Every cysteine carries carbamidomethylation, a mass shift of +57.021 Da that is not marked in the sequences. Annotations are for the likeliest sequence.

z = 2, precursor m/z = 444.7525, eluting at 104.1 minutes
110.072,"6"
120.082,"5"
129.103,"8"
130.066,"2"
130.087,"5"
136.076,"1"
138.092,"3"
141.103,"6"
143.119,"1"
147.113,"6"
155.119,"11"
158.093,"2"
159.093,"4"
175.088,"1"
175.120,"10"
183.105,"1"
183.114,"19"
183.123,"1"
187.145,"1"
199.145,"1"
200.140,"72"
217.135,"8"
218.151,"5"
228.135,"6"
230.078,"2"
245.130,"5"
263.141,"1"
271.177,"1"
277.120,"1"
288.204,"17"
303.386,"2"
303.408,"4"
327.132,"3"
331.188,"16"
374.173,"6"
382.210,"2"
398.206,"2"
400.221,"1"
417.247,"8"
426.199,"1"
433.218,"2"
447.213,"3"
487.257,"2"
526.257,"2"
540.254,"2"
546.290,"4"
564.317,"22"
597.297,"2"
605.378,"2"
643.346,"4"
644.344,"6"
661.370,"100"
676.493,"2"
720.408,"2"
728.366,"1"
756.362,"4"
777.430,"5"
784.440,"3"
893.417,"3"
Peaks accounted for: 661.370 [y5], 200.140 [a2], 564.317 [y4], 288.204 [y2], 331.188 [y5++], 175.120 [y1], 417.247 [y3], 217.135 [internal-PF-CO], 644.344 [y5-NH3], 228.135 [b2], 374.173 [internal-PFE], 120.082 [imm F], 245.130 [internal-PF], 487.257 [internal-LPFE], 158.093 [y1-NH3], 271.177 [y2-NH3], 400.221 [y3-NH3], 277.120 [internal-FE]
Peptide call: NLPFEIR
How sure: 98%
Modified residues: none
Monoisotopic mass: 887.4865 Da
Backbone bonds with an ion: 5 of 6
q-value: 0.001
Protein match: Aspartyl-tRNA synthetase, mitochondrial, isoform D (AspRS-m, M9PDL2)
Species: Drosophila melanogaster
Observed mass: 887.490 Da
Order taken from the database: N1-L2
Probable co-eluting peptide: FREWHHWLVGNIPGGDVAK (5+), giving 147.113 [y1], 218.151 [y2], 433.218 [b3], 546.290 [y6], 643.346 [y7], 756.362 [b5], 893.417 [b6]

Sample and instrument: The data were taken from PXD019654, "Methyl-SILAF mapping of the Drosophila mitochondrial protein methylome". The sample was prepared from Drosophila melanogaster. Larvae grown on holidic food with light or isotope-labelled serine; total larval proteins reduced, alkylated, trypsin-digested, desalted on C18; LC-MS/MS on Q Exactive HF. Proteins were subjected to digestion with trypsin. Fragmentation | HCD.